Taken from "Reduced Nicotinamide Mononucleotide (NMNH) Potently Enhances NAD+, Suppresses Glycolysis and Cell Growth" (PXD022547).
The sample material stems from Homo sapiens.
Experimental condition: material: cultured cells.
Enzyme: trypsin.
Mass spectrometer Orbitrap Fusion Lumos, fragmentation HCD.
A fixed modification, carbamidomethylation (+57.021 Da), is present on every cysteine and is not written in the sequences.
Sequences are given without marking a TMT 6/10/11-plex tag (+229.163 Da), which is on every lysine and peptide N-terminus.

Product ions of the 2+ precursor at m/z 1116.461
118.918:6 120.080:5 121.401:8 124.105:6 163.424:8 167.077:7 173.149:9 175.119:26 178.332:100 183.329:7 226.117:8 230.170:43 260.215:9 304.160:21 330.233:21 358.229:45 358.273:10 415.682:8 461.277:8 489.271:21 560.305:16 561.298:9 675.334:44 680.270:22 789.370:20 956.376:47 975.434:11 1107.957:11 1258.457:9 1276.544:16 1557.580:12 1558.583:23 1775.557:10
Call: QMADGGWGEDFESCEER - very strong, 99%
Molecular formula: C89[13C]4H135N24[15N]O35S2; Explained intensity: 64%; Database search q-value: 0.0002; Protein: Lanosterol synthase (LSS, P48449); Taxon: Homo sapiens
Fragment ions:
118.918 6 none
120.080 5 imm(F)
121.401 8 none
124.105 6 none
163.424 8 none
167.077 7 none
173.149 9 none
175.119 26 y1
178.332 100 none
183.329 7 none
226.117 8 none
230.170 43 whole tag
260.215 9 none
304.160 21 y2
330.233 21 a1
358.229 45 b1
358.273 10 none
415.682 8 none
461.277 8 a2
489.271 21 b2
560.305 16 b3
561.298 9 none
675.334 44 b4
680.270 22 y5
789.370 20 b6
956.376 47 y7
975.434 11 none
1107.957 11 p-NH3++
1258.457 9 none
1276.544 16 b10
1557.580 12 y13
1558.583 23 y13 13C
1775.557 10 none